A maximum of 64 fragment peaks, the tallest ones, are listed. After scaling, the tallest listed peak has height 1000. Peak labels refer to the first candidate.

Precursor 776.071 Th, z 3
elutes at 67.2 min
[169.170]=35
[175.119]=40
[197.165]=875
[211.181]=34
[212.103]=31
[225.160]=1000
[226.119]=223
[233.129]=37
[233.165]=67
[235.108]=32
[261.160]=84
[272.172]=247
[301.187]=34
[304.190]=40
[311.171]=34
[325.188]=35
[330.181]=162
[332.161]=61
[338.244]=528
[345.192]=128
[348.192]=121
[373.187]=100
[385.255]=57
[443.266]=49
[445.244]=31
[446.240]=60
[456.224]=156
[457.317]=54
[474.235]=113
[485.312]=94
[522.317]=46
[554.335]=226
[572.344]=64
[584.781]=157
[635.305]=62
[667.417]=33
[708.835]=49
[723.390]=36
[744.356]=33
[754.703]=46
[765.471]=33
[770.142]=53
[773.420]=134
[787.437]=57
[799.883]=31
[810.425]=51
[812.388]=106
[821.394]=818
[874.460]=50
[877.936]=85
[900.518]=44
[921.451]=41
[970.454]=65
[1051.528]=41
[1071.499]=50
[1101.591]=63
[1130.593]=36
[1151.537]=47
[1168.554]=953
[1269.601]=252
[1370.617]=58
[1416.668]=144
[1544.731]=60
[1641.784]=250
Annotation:
175.119 y(1) +R
272.172 y(2) +P
385.255 y(3) +L
522.317 y(4) +H
723.390 y(6) +SN
810.425 y(7) +S
970.454 y(8) +C[Carbamidomethyl]
1071.499 y(9) +T
1168.554 y(10) +P
584.781 y(10) 2+
1269.601 y(11) +T
635.305 y(11) 2+
1416.668 y(12) +F
708.835 y(12) 2+
744.356 y(13) 2+ +A
1544.731 y(14) +G
1641.784 y(15) +P
821.394 y(15) 2+
877.936 y(16) 2+ +L
921.451 y(17) 2+ +S
1051.528 y(19) 2+ +LF
225.160 b(2) +[Delta:H(2)C(2)]-VV
338.244 b(3) +L
485.312 b(4) +F
572.344 b(5) +S
1151.537 y(10)-NH3
812.388 y(15)-H2O 2+
554.335 b(5)-H2O
667.417 b(6)-H2O
197.165 a(2)
457.317 a(4)
226.119 int PGA
233.165 int LF-CO
235.108 int FS
261.160 int LF
330.181 int LFS-H2O
348.192 int LFS
373.187 int PGAF
445.244 int FSLP
474.235 int PGAFT
Candidates, best first:
1) [Delta:H(2)C(2)]-VVLFSLPGAFTPTC[Carbamidomethyl]SSNHLPR 85%
2) anything else 15%
Matched intensity: 85%; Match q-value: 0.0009; Protein: Peroxiredoxin sll1621 (sll1621, P73728); Residues: 42-62; Precursor neutral mass: 2325.191 Da

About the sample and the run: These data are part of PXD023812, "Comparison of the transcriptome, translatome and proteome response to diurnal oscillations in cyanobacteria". Origin (species): Synechocystis sp. PCC 6803 substr. GT-I. Proteins were proteolysed with trypsin. Measured on Q Exactive HF (HCD).